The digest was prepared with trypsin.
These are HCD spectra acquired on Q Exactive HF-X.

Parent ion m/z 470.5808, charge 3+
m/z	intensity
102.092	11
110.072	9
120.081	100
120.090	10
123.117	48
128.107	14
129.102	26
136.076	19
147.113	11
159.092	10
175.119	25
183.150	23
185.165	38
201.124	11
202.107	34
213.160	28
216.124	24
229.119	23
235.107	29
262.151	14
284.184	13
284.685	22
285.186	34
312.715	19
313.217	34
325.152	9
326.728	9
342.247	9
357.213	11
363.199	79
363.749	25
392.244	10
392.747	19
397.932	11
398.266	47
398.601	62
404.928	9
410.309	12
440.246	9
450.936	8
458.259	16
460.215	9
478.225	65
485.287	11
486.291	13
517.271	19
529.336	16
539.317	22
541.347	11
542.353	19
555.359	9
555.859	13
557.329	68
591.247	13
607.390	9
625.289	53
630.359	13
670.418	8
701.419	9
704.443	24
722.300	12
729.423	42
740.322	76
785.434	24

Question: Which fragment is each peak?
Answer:
m/z 120.08: imm F
m/z 363.20: y3
m/z 740.32: y6
m/z 557.33: b5
m/z 478.23: y4
m/z 625.29: y5
m/z 175.12: y1
m/z 785.43: b7
m/z 539.32: b5-H2O
m/z 458.26: b4
m/z 529.34: a5
m/z 262.15: y2
m/z 357.21: b3
m/z 460.22: y4-H2O
m/z 440.25: b4-H2O
m/z 670.42: b6

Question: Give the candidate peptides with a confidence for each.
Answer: KVETVIDFDTSR (prob. 0.99)

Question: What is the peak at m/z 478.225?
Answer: mz=478.225; ion=y4; description=the last 4 residues (DTSR), charge 1+

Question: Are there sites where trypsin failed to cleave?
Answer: Missed sites: 1, after K1.

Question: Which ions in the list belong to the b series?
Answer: b3, b4, b5, b6 and b7.